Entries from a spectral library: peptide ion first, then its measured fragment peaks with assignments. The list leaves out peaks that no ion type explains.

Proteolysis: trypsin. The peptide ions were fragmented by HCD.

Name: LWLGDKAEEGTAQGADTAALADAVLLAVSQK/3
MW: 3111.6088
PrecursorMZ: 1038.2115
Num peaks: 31
272.175 14 a2
300.170 34 b2
362.203 48 y3
413.255 10 b3
461.271 26 y4
532.308 43 y5
645.392 39 y6
728.857 11 b14++
758.476 42 y7
784.433 8 b7
857.544 25 y8
863.407 18 b17-H2O++
872.412 11 b17++
872.913 13 b17++ isotope
898.926 11 b18-H2O++
907.932 9 b18++
913.475 15 b8
928.581 22 y9
934.445 11 b19-H2O++
943.447 10 b19++
1042.518 16 b9
1043.608 60 y10
1114.644 100 y11
1200.587 13 b11
1227.728 59 y12
1271.623 21 b12
1298.764 51 y13
1369.802 21 y14
1399.683 23 b13
1470.847 10 y15
1585.872 13 y16
Confidence in the match: almost certain, 99%

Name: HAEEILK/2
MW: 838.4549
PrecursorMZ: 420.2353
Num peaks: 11
110.071 100 imm(H)
129.102 21 y1-H2O
130.086 10 y1-NH3
147.113 16 y1
209.103 10 b2
260.197 5 y2
330.129 4 internal AEE
411.224 26 p-H2O++
467.188 18 b4
552.276 5 a5
580.272 16 b5
Confidence in the match: almost certain, 99%

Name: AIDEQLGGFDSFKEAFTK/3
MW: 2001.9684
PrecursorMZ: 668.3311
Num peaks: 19
157.133 100 a2
185.128 26 b2
248.160 19 y2
300.155 21 b3
373.135 39 internal DEQ
466.266 13 y4
595.308 11 y5
723.403 11 y6
723.866 40 y13++
778.891 12 y14-H2O++
779.386 29 y14-NH3++
852.417 12 y15++
909.930 42 y16++
910.432 53 y16++ isotope
957.502 18 y8
1072.530 20 y9
1276.619 15 y11
1333.639 59 y12
1446.723 16 y13
Confidence in the match: almost certain, 99%